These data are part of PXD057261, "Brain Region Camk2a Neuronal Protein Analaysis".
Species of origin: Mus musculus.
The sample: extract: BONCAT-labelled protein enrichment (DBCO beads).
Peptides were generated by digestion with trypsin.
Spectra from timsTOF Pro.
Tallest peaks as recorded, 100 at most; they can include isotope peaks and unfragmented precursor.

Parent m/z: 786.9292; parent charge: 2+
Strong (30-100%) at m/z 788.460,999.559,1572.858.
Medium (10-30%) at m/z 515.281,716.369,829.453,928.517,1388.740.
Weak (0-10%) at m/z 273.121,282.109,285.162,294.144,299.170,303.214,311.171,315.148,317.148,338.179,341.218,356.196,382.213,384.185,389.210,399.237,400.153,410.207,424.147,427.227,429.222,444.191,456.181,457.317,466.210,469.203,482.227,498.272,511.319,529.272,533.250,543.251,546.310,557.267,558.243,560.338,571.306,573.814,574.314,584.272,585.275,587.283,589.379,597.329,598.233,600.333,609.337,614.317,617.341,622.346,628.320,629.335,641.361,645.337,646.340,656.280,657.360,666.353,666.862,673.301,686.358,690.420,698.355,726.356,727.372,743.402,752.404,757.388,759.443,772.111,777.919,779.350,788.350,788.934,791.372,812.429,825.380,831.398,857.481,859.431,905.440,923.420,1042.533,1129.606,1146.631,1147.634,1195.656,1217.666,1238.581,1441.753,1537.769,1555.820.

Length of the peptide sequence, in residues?
Its length is 15 residues.

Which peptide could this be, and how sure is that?
#1 AIGNAFAVLSNPDKR, 0.99

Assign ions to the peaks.
y2 303.214, b4-H2O 338.179, b4 356.196, a5 399.237, b5-NH3 410.207, b5 427.227, y4-NH3 498.272, b6-NH3 557.267, y10²⁺ 573.814, y11-H2O²⁺ 600.333, y11²⁺ 609.337, a7 617.341, b7-NH3 628.320, y5 629.335, b7 645.337, b7+i 646.340, y12-H2O²⁺ 657.360, y12²⁺ 666.353, y13-NH3²⁺ 686.358, y6-H2O 698.355, y6 716.369, b8-NH3 727.372, parent-H2O²⁺ 777.919, y7-NH3 812.429, y7 829.453, b9 857.481, y8 928.517, y9 999.559, y10-NH3 1129.606, y10 1146.631, y10+i 1147.634, y11 1217.666, y13 1388.740, parent 1572.858

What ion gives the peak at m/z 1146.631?
m/z 1146.631, ion y10, the last 10 residues (FAVLSNPDKR), charge 1+.

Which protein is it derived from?
DnaJ homolog subfamily C member 18 (Dnajc18, Q9CZJ9), residues 125 to 139.

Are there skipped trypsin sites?
No cut occurred after K14, so the count is 1.